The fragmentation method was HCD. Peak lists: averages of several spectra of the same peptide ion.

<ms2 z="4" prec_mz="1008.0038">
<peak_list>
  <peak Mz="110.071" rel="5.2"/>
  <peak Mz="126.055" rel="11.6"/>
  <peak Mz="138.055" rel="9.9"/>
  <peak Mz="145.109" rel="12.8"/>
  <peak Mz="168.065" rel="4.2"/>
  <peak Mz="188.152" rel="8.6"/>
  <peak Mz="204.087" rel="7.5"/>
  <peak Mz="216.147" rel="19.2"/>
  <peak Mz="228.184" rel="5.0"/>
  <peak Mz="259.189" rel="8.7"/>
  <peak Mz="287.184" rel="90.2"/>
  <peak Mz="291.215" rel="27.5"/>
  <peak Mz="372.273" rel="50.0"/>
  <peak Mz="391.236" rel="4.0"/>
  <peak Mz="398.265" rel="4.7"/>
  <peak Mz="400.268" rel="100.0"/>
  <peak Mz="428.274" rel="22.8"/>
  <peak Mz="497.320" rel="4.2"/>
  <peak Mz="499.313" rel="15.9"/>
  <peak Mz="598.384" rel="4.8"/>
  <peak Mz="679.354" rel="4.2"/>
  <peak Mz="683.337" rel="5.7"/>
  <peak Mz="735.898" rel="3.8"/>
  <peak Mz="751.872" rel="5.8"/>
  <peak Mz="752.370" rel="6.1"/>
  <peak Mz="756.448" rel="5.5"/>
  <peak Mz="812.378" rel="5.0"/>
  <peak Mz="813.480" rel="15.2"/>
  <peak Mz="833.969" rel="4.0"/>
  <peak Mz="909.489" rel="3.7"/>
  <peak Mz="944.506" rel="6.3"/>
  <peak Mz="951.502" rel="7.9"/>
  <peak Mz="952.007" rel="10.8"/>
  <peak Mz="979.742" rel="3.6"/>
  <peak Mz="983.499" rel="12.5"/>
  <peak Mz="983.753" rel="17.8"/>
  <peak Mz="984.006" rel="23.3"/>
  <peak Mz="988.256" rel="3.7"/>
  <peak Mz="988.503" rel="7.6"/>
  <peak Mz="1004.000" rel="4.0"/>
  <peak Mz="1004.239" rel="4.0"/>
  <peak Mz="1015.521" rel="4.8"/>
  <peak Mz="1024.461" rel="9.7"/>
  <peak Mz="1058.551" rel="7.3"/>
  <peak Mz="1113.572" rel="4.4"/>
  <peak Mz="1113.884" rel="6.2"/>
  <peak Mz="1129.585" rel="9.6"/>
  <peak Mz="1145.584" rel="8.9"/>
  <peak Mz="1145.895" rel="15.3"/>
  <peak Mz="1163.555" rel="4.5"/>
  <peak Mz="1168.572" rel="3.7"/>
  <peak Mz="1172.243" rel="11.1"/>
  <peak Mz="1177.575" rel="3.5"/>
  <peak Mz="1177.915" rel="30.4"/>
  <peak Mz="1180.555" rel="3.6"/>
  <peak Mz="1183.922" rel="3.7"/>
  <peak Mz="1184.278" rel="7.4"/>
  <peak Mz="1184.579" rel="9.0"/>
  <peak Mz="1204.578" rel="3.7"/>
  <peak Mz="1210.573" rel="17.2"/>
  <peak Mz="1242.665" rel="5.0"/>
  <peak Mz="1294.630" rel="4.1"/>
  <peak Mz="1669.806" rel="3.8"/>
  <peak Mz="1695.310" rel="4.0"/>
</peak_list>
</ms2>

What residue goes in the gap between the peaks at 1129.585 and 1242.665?
The observed gap, 113.080, agrees with the residue mass of leucine or isoleucine (L/I), 113.084.

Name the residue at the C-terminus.
Lysine (K)

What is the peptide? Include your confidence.
#1 (itraq4)-AAIPPPVYEEPDRPRS(ph)PTGPSNSFLANMGGTVAHK(itraq4), probable

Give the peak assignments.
{"110.071": "imm. H", "145.109": "whole tag", "188.152": "a1", "216.147": "b1", "259.189": "a2", "287.184": "b2", "291.215": "y1", "372.273": "a3", "391.236": "internal PPPV", "400.268": "b3", "428.274": "y2", "497.320": "b4", "499.313": "y3", "598.384": "y4", "683.337": "internal PPPVYE", "752.370": "b19³⁺", "756.448": "y6", "813.480": "y7", "944.506": "y8", "951.502": "b16-H3PO4²⁺", "952.007": "b16-H3PO4²⁺+i", "983.499": "p-H3PO4⁴⁺", "983.753": "p-H3PO4⁴⁺+i", "984.006": "p-H3PO4⁴⁺+2i", "1015.521": "y19²⁺", "1058.551": "y9", "1129.585": "y10", "1145.895": "y30³⁺", "1168.572": "y21-NH3²⁺", "1177.575": "b32³⁺", "1210.573": "y32³⁺", "1242.665": "y11", "1294.630": "y23-H2O²⁺", "1669.806": "y29²⁺"}